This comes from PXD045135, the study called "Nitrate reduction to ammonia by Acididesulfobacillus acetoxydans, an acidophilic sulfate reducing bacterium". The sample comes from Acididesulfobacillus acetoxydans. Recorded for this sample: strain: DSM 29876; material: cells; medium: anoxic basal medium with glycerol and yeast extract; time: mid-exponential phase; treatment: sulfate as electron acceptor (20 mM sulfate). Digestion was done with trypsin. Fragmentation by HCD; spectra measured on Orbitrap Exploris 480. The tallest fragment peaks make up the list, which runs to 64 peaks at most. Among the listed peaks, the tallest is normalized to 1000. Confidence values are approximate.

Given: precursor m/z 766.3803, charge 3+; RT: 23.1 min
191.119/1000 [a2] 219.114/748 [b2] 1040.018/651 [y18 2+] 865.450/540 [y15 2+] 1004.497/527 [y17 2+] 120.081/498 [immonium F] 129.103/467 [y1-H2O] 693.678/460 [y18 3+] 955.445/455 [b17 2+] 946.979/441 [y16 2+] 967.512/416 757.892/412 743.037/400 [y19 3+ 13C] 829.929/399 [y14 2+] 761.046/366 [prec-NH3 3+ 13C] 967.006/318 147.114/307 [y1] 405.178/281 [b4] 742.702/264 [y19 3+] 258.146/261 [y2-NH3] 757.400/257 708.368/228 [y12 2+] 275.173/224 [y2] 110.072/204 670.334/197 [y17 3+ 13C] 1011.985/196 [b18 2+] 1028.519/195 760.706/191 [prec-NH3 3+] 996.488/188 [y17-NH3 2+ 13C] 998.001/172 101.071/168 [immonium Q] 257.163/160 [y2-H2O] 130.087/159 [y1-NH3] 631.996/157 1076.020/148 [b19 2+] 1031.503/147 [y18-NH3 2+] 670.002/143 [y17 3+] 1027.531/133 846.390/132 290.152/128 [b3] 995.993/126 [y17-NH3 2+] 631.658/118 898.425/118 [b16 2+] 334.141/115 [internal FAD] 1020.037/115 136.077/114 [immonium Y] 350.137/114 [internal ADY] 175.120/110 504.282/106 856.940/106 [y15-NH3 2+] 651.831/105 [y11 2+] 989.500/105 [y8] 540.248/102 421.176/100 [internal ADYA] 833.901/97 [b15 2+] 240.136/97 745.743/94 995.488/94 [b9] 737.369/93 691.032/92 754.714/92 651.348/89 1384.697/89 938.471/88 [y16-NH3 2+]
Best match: AFADYAKDLNQASRDENIQK
ID confidence: 99%
Precursor mass error: +4.6 ppm | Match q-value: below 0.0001 | Source protein: Lactate utilization protein B (DEACI_1100, A0A8S0XVQ3) | Residues the ladder does not order: K7-D8, N10-A12, S13-D15